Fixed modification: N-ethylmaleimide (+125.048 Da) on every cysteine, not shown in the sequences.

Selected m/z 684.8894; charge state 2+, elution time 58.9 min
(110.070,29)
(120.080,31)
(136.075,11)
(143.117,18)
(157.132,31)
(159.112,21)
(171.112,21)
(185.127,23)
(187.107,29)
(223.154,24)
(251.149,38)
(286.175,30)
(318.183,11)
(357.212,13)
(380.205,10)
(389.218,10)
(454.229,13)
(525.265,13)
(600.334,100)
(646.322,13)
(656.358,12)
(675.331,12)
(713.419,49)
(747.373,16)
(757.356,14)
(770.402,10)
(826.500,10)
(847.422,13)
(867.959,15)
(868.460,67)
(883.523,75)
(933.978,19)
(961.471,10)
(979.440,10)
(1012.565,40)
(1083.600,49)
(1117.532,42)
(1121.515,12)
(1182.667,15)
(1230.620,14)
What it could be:
1) SVVAEGIIPGEAVK, 0.99
Modified residues: none
Formula: C61H105N15O20
Calculated monoisotopic mass: 1367.7660 Da
Intensity explained: 51%
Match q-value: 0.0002
Neutral mass: 1367.764 Da
Stretches of unproven order: S1-V2, P9-K14
Labelled peaks: 600.334 = y6 | 713.419 = y7 | 826.500 = y8 | 883.523 = y9 | 1012.565 = y10 | 1083.600 = y11 | 1182.667 = y12 | 187.107 = b2 | 286.175 = b3 | 357.212 = b4 | 656.358 = b7 | 525.265 = b6-18 | 159.112 = a2 | 143.117 = int VA-28 | 171.112 = int VA | 454.229 = int PGEAV

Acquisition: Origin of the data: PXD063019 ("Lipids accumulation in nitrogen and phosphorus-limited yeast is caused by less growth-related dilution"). Organisms in this study: Yarrowia lipolytica and Rhodotorula toruloides. The sample: strain: IFO0880; material: cells; method: label-free data-dependent acquisition, Orbitrap Fusion Lumos. Proteins were proteolysed with trypsin. Fragmentation = HCD.